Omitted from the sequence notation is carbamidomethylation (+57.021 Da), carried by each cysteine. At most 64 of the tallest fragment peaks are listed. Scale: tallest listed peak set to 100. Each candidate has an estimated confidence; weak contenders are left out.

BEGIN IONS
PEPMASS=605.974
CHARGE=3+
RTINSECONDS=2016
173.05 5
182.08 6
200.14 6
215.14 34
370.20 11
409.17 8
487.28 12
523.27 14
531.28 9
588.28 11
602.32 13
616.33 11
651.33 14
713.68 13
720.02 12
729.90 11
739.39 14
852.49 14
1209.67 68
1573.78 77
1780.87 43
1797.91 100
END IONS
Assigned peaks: y4 (531.28) | y5 +A (602.32) | y6 +H (739.39) | y6^2+ (370.20) | y10^2+ (616.33) | y13 +DNL (1573.78) | a2 (215.14)
Peptide call: EIDNLNHQLHALQDR (90%)
PTMs: none
Formula: C76H122N26O26
Monoisotopic mass: 1814.9024 Da
Matched intensity: 33%
Order taken from the database: E1-I2, D3-L5, N6-L9, L12-R15

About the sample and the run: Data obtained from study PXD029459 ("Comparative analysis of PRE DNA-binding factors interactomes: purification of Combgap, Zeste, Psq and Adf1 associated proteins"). The sample comes from Drosophila melanogaster. Experimental condition: strain: S2 cells; material: nuclear extract; extract: immunoprecipitation eluate. Digestion: trypsin. Acquisition instrument: Orbitrap Fusion Lumos.